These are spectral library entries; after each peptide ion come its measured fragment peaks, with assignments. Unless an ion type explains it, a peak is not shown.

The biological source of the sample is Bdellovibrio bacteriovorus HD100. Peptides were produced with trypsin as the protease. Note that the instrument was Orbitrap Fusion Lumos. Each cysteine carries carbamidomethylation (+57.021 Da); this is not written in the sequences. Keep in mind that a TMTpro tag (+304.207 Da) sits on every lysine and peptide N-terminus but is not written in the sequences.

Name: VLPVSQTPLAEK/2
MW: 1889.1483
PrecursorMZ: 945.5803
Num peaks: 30
305.215 15 intact tag
376.287 24 a1
404.283 100 b1
412.218 3 PVSQ internal
451.319 39 y1
489.372 5 a2
513.267 7 PVSQT internal
517.366 93 b2
580.363 19 y2
614.420 6 b3
651.399 30 y3
685.492 5 a4
687.402 3 y10^2+
713.488 23 b4
764.486 5 y4
800.520 8 b5
861.535 79 y5
910.569 3 b6-18
928.575 13 b6
962.583 20 y6
1011.618 3 b7-18
1029.625 23 b7
1090.646 5 y7
1177.673 22 y8
1239.769 4 b9
1310.792 5 b10
1355.786 4 y10-18
1373.796 48 y10
1439.835 4 b11
1486.884 16 y11
Certainty: confident, 99%

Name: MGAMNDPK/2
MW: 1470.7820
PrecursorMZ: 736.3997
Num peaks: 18
305.214 14 intact tag
408.260 4 a1
436.255 14 b1
451.320 16 y1
493.277 6 b2
536.318 4 a3
548.373 100 y2
564.314 12 b3
663.401 4 y3
695.352 8 b4
727.395 3 parent-18^2+
777.444 4 y4
809.395 10 b5
907.399 2 b6-17
908.477 4 y5
924.422 68 b6
979.517 3 y6
1036.542 5 y7
Certainty: confident, 99%

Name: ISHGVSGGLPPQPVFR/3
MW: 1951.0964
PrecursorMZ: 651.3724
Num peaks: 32
226.118 7 PQ internal
305.213 17 intact tag
312.693 10 b3-18^2+
321.698 40 b3^2+
350.209 100 b4^2+
399.742 27 b5^2+
418.298 16 b1
420.740 27 y7^2+
434.254 10 b6-18^2+
443.262 11 b6^2+
462.763 10 b7-18^2+
471.769 11 b7^2+
491.276 8 b8-18^2+
500.280 67 b8^2+
505.330 26 b2
518.309 22 y4
556.823 8 b9^2+
642.394 9 b3
646.365 4 y5
699.411 8 b4
743.418 31 y6
798.484 5 b5
823.448 11 y7-17
840.471 87 y7
953.552 6 y8
999.552 10 b8
1010.581 7 y9
1067.601 12 y10
1084.643 6 a9
1112.640 5 b9
1154.631 32 y11
1310.723 5 y13
Certainty: confident, 99%

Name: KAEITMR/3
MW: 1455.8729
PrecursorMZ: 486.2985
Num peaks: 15
175.119 84 y1
289.133 17 y2-17
305.215 20 intact tag
306.160 19 y2
369.266 18 b1^2+
390.180 10 y3-17
404.782 17 b2^2+
407.207 18 y3
469.303 100 b3^2+
520.291 64 y4
525.845 43 b4^2+
567.363 28 b5-18^2+
576.370 64 b5^2+
703.342 9 y6-17
720.372 26 y6
Certainty: confident, 99%